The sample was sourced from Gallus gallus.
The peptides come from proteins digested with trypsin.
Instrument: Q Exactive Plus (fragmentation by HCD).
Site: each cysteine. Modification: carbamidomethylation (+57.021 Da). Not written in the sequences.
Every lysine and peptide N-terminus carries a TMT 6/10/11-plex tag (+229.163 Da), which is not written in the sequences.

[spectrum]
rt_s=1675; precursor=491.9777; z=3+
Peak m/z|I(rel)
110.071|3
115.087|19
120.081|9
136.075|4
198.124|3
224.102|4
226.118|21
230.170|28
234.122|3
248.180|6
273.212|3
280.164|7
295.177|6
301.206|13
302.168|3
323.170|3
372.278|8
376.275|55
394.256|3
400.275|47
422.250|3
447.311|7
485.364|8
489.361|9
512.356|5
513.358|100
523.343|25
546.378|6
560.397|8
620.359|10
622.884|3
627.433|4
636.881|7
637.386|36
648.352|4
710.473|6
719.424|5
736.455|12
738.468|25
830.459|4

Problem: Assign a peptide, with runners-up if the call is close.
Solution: AVLPQVNFK (0.99)

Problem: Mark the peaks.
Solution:
m/z 376.275: y1
m/z 523.343: y2
m/z 637.386: y3
m/z 736.455: y4
m/z 301.206: b1
m/z 400.275: b2
m/z 513.358: b3
m/z 738.468: b5
m/z 620.359: y3-NH3
m/z 719.424: y4-NH3
m/z 273.212: a1
m/z 372.278: a2
m/z 485.364: a3
m/z 710.473: a5
m/z 198.124: int. PQ-CO
m/z 226.118: int. PQ
m/z 120.081: imm. F
m/z 230.170: intact tag